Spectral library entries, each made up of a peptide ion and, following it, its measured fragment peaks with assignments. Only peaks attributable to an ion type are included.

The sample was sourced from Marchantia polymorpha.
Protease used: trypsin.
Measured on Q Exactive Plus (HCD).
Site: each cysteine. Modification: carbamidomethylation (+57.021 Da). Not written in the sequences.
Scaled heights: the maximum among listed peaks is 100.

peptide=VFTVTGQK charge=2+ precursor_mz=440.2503
```
[101.071,12%] Q immonium
[120.081,100%] F immonium
[129.102,26%] y1-H2O
[130.087,10%] y1-NH3
[147.113,21%] y1
[219.149,74%] a2
[247.143,20%] b2
[332.192,16%] y3
[433.240,34%] y4
[532.308,17%] y5
[633.362,69%] y6
[762.417,12%] y7-H2O
[780.421,25%] y7
```
Assignment confidence: almost certain, 99%

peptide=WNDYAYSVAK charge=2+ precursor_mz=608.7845
```
[129.102,24%] y1-H2O
[130.086,16%] y1-NH3
[136.075,36%] Y immonium
[147.112,24%] y1
[159.091,100%] W immonium
[218.150,27%] y2
[284.101,37%] b2-NH3
[399.129,14%] b3-NH3
[404.249,22%] y4
[567.315,25%] y5
[638.348,26%] y6
[801.413,19%] y7
[916.435,32%] y8
[1030.480,25%] y9
```
Assignment confidence: almost certain, 99%

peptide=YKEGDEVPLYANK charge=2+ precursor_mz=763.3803
```
[129.102,100%] y1-H2O
[130.086,5%] y1-NH3
[136.075,14%] Y immonium
[147.112,10%] y1
[207.112,18%] YA-CO internal
[235.106,4%] YA internal
[244.128,4%] y2-NH3
[261.155,15%] y2
[275.139,7%] b2-NH3
[292.164,28%] b2
[332.192,14%] y3
[374.204,5%] PLY internal
[421.207,13%] b3
[445.241,4%] PLYA internal
[495.254,11%] y4
[593.249,6%] b5
[681.843,19%] y12(2+)
[688.357,4%] y6-NH3
[705.391,45%] y6
[754.854,4%] prec-NH3(2+)
[804.450,6%] y7
[821.369,19%] b7
[933.499,8%] y8
[1031.485,4%] b9
[1105.552,19%] y10
[1194.544,4%] b10
[1216.570,7%] y11-H2O
[1234.604,32%] y11
[1265.581,4%] b11
```
Assignment confidence: almost certain, 99%